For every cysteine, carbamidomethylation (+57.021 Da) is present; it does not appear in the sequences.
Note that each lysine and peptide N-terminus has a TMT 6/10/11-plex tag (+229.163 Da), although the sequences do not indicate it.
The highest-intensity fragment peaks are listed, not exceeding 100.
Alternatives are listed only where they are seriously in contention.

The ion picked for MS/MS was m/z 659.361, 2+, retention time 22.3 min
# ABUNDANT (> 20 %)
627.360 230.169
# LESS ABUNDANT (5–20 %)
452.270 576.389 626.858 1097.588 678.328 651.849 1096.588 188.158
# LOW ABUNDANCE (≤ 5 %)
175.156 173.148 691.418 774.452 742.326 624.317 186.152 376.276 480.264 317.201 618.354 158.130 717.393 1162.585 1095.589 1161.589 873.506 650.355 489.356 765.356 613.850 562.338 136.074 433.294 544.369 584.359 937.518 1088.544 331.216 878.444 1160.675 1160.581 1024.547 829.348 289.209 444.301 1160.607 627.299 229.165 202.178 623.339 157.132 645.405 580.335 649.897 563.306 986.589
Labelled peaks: 136.074: Y immonium | 230.169: tag ion | 289.209: a1 | 317.201: b1 | 376.276: y1 | 452.270: a2 | 480.264: b2 | 489.356: y2 | 576.389: y3 | 627.299: b3 | 627.360: precursor-CH4SO²⁺ | 650.355: precursor-H2O²⁺ | 678.328: b4-CH4SO | 691.418: y4 | 742.326: b4 | 765.356: b5-CH4SO | 774.452: y5-CH4SO | 829.348: b5 | 878.444: b6-CH4SO | 937.518: y6-CH4SO
Proposed peptides:
1) SYM[+15.9949]DSLK (99%)
Modified residues: oxidation on M3; Theoretical neutral mass: 1316.7052 Da; Measured neutral mass: 1316.707 Da

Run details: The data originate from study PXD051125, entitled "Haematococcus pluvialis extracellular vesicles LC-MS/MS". The study profiles the proteins of extracellular vesicles isolated from the culture medium of the microalga Haematococcus pluvialis at three growth stages (green vegetative motile, green nonmotile, red nonmotile cyst), grown under high light and sodium acetate stress. Two biological replicates per stage were TMT-labelled, pooled, and fractionated by HPLC before LC-MS/MS. Recorded for this sample: organism: Haematococcus pluvialis; material: extracellular vesicles from culture medium; treatment: high light (350 µmol/m2/s) and sodium acetate (45 mM) stress; extract: exosome protein extraction kit, tryptic peptides; method: TMT labelling, HPLC fractionation, LC-MS/MS. enzyme=trypsin.